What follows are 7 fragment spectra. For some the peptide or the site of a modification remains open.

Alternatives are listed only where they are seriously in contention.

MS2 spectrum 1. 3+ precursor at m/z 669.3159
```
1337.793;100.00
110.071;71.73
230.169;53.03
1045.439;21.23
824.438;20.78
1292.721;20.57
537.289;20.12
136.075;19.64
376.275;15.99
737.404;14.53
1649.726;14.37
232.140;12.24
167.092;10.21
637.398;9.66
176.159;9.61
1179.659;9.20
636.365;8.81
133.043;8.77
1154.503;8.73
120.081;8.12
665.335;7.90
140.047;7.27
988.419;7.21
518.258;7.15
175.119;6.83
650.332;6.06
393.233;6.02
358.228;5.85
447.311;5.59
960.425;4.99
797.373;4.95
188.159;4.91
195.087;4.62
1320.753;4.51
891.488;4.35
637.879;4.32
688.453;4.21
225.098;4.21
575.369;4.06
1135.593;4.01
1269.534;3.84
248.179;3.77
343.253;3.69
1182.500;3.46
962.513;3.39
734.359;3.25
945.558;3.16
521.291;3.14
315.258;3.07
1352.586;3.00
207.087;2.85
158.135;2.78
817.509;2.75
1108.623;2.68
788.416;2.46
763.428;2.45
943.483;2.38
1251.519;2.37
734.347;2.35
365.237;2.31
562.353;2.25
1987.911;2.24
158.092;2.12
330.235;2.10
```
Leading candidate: (tmt)-QC(cam)FC(cam)YGHSTVC(cam)K(tmt) selected as M+1
P(correct): 80%
Runners-up: none in contention
Interpreted peaks: 110.071 [Imm-H] | 120.081 [Imm-F] | 133.043 [Imm-C(cam)] | 136.075 [Imm-Y] | 230.169 [whole tag] | 330.235 [a1] | 358.228 [b1] | 376.275 [y1] | 518.258 [b2] | 943.483 [y6-NH3] | 960.425 [a5] | 988.419 [b5] | 1045.439 [b6] | 1154.503 [a7] | 1182.500 [b7] | 1251.519 [b8-H2O] | 1269.534 [b8]

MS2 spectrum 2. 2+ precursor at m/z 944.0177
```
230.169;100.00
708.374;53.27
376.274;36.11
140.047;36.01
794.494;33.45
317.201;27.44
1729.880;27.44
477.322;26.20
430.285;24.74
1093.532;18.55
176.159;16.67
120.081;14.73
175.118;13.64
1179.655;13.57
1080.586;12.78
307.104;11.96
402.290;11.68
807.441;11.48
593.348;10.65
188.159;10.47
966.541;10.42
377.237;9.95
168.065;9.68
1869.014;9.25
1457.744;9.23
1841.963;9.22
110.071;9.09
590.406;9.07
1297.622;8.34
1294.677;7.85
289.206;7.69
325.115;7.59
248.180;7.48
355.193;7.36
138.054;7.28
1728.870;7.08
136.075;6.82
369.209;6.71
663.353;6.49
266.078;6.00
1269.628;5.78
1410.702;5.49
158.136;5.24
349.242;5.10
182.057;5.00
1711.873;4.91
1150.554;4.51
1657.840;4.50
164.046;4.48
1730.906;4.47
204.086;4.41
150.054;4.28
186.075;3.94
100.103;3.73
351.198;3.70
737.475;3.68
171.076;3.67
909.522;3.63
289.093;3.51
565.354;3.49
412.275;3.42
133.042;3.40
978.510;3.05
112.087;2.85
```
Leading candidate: (tmt)-SIYDVNGDGFITK(tmt)
P(correct): 99%
Runners-up: none in contention
PTMs: a TMT 6/10/11-plex tag on the N-terminus and a TMT 6/10/11-plex tag on K13 | Formula: C80[13C]8H137N17[15N]2O26 | Intensity explained: 63% | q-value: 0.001 | Protein match: EF-hand domain-containing protein (NEMVEDRAFT_v1g115225, A7SEC3)
Interpreted peaks: 120.081 [Imm-F] | 136.075 [Imm-Y] | 230.169 [whole tag] | 289.206 [a1] | 317.201 [b1] | 376.274 [y1] | 402.290 [a2] | 412.275 [b2-H2O] | 430.285 [b2] | 477.322 [y2] | 565.354 [a3] | 590.406 [y3] | 593.348 [b3] | 708.374 [b4] | 737.475 [y4] | 794.494 [y5] | 807.441 [b5] | 909.522 [y6] | 966.541 [y7] | 978.510 [b7] | 1080.586 [y8] | 1093.532 [b8] | 1150.554 [b9] | 1179.655 [y9] | 1269.628 [a10] | 1294.677 [y10] | 1297.622 [b10] | 1410.702 [b11] | 1457.744 [y11]

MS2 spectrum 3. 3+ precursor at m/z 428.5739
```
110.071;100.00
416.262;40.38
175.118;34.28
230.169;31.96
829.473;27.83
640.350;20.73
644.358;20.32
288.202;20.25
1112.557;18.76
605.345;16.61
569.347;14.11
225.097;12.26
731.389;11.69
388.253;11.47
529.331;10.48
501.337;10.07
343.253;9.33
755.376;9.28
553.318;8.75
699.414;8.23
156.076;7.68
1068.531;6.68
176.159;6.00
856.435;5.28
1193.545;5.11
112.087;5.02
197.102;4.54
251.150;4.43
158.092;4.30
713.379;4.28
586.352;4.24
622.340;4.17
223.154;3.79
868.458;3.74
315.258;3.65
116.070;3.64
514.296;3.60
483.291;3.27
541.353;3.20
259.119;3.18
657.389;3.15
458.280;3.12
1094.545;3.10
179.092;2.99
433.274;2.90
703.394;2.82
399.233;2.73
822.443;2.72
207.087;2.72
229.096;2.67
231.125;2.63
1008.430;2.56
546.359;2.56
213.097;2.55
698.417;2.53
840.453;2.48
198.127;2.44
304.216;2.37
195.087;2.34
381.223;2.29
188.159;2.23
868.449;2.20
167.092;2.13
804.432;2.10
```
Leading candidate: (tmt)-WIN(deam)SHLQR
P(correct): 99%
Runners-up: none in contention
PTMs: a TMT 6/10/11-plex tag on the N-terminus and deamidation on N3 | Formula: C55[13C]4H91N16[15N]O15 | Intensity explained: 63% | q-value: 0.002 | Protein match: Spectrin beta chain (NEMVEDRAFT_v1g165235, A7S1C0)
Interpreted peaks: 110.071 [Imm-H] | 112.087 [Imm-R-NH3] | 158.092 [y1-NH3] | 175.118 [y1] | 197.102 [int(SH-CO)] | 207.087 [int(SH-H2O)] | 223.154 [int(HL-CO)] | 225.097 [int(SH)] | 230.169 [whole tag] | 251.150 [int(HL)] | 388.253 [a1] | 399.233 [y3-NH3] | 416.262 [y3] | 501.337 [a2] | 529.331 [b2] | 553.318 [y4] | 622.340 [y5-H2O] | 640.350 [y5] | 644.358 [b3] | 703.394 [a4] | 713.379 [b4-H2O] | 731.389 [b4] | 755.376 [y6] | 840.453 [a5] | 868.449 [b5] | 868.458 [y7]

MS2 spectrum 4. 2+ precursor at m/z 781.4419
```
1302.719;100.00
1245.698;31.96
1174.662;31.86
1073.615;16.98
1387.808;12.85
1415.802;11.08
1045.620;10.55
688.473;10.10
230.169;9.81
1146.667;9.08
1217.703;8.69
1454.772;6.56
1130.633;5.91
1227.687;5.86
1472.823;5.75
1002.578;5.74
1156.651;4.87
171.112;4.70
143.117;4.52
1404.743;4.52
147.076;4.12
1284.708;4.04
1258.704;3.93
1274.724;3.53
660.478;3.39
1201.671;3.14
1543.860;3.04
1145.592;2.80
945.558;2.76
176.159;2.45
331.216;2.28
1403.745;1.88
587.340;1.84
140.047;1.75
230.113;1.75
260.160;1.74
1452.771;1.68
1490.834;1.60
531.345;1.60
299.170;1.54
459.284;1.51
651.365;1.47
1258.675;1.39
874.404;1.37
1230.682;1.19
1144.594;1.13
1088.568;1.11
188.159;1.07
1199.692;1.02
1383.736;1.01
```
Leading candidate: (tmt)-TK(tmt)PC(cam)GATAGIGA
P(correct): 99%
Runners-up: none in contention
PTMs: a TMT 6/10/11-plex tag on the N-terminus, a TMT 6/10/11-plex tag on K2 and carbamidomethylation on C4 | Formula: C61[13C]8H118N16[15N]2O20S | Intensity explained: 85% | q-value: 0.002 | Protein match: Dystroglycan 1 (NEMVEDRAFT_v1g244701, A7SEJ5)
Interpreted peaks: 143.117 [int(GI-CO)] | 147.076 [y2] | 171.112 [int(GI)] | 230.113 [int(GAT)] | 230.169 [whole tag] | 260.160 [y3] | 299.170 [y4-H2O] | 331.216 [b1] | 660.478 [a2] | 688.473 [b2] | 874.404 [y10] | 945.558 [b4] | 1002.578 [b5] | 1045.620 [a6] | 1073.615 [b6] | 1146.667 [a7] | 1156.651 [b7-H2O] | 1174.662 [b7] | 1217.703 [a8] | 1227.687 [b8-H2O] | 1245.698 [b8] | 1274.724 [a9] | 1284.708 [b9-H2O] | 1302.719 [b9] | 1387.808 [a10] | 1415.802 [b10] | 1472.823 [b11]

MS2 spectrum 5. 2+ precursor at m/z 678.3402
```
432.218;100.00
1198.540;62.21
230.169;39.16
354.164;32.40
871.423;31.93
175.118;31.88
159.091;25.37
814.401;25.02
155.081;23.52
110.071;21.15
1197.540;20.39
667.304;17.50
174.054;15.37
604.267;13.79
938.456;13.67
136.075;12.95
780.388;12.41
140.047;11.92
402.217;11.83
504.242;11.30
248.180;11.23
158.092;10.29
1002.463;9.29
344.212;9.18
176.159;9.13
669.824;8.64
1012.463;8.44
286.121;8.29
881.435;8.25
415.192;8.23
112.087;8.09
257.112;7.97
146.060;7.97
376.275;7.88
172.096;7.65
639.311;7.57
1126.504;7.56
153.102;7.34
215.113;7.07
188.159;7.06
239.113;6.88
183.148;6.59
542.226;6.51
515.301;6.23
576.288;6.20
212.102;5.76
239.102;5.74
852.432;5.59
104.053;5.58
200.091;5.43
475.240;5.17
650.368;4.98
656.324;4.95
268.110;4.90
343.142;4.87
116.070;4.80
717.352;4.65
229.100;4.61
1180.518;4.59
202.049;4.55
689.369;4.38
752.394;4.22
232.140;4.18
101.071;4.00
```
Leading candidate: (tmt)-NC(cam)YITGWGR
P(correct): 99%
Runners-up: none in contention
PTMs: a TMT 6/10/11-plex tag on the N-terminus and carbamidomethylation on C2 | Formula: C57[13C]4H91N16[15N]O16S | Intensity explained: 32% | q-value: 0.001 | Protein match: Peptidase S1 domain-containing protein (NEMVEDRAFT_v1g112440, A7SBL1)
Interpreted peaks: 112.087 [Imm-R-NH3] | 136.075 [Imm-Y] | 158.092 [y1-NH3] | 159.091 [Imm-W] | 175.118 [y1] | 215.113 [y2-NH3] | 230.169 [whole tag] | 232.140 [y2] | 344.212 [b1] | 475.240 [y4] | 504.242 [b2] | 576.288 [y5] | 639.311 [a3] | 667.304 [b3] | 669.824 [p-NH3++] | 689.369 [y6] | 752.394 [a4] | 780.388 [b4] | 852.432 [y7] | 881.435 [b5] | 938.456 [b6] | 1012.463 [y8]

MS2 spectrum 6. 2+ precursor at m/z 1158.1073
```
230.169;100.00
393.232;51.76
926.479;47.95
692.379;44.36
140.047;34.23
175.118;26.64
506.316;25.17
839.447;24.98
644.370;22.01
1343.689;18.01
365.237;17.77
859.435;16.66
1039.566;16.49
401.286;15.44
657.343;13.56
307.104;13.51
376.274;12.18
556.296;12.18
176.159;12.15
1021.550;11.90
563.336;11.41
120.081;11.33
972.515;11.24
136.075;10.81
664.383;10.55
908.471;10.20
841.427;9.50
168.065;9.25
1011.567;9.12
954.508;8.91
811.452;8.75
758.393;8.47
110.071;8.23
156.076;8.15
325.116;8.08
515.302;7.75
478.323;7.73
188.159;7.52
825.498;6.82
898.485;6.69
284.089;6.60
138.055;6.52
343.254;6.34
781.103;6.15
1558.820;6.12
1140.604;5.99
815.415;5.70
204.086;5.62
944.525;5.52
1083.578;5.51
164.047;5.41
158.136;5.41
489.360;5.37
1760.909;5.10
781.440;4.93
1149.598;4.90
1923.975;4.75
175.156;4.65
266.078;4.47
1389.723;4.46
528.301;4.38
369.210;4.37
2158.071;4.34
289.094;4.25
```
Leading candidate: (tmt)-YYTTTLPYGVPAN(deam)QDLLR
P(correct): 85%
Runners-up: none in contention
PTMs: a TMT 6/10/11-plex tag on the N-terminus and deamidation on N13 | Formula: C104[13C]4H164N23[15N]O32 | Intensity explained: 43% | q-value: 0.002 | Protein match: EGF-like domain-containing protein (NEMVEDRAFT_v1g216821, A7SSL3)
Interpreted peaks: 136.075 [Imm-Y] | 175.118 [y1] | 230.169 [whole tag] | 365.237 [a1] | 393.232 [b1] | 401.286 [y3] | 528.301 [a2] | 556.296 [b2] | 644.370 [y5] | 657.343 [b3] | 758.393 [b4] | 841.427 [b5-H2O] | 859.435 [b5] | 944.525 [a6] | 954.508 [b6-H2O] | 972.515 [b6] | 1083.578 [y10] | 1149.598 [p-NH3++] | 1343.689 [y12]

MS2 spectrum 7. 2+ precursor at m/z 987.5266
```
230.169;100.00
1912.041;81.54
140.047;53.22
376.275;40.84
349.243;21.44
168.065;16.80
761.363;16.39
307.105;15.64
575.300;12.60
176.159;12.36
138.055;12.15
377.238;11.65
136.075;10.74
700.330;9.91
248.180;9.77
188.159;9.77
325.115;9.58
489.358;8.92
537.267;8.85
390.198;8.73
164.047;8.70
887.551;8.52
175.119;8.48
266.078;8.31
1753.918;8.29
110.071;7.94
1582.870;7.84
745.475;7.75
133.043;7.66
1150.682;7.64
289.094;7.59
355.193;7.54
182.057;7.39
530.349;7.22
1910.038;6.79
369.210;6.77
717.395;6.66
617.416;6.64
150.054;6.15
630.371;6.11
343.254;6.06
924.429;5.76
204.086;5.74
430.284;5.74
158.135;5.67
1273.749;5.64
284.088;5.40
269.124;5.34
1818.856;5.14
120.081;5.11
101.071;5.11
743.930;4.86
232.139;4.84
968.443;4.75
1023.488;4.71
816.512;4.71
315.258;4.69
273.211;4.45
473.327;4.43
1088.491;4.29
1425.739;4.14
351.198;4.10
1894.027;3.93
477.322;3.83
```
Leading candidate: (tmt)-FM(ox)DADYVAAGAQIK(tmt)
P(correct): 98%
Runners-up: none in contention
PTMs: a TMT 6/10/11-plex tag on the N-terminus, oxidation on M2 and a TMT 6/10/11-plex tag on K14 | Formula: C83[13C]8H142N18[15N]2O26S | Intensity explained: 36% | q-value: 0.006
Interpreted peaks: 101.071 [Imm-Q] | 120.081 [Imm-F] | 136.075 [Imm-Y] | 230.169 [whole tag] | 349.243 [a1] | 376.275 [y1] | 377.238 [b1] | 489.358 [y2] | 575.300 [b3-CH4SO] | 617.416 [y3] | 745.475 [y5] | 761.363 [b5-CH4SO] | 816.512 [y6] | 887.551 [y7] | 924.429 [b6-CH4SO]

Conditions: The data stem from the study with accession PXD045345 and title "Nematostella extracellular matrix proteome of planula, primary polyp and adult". Species: Nematostella vectensis. Digestion: trypsin. Instrument of acquisition: Q Exactive.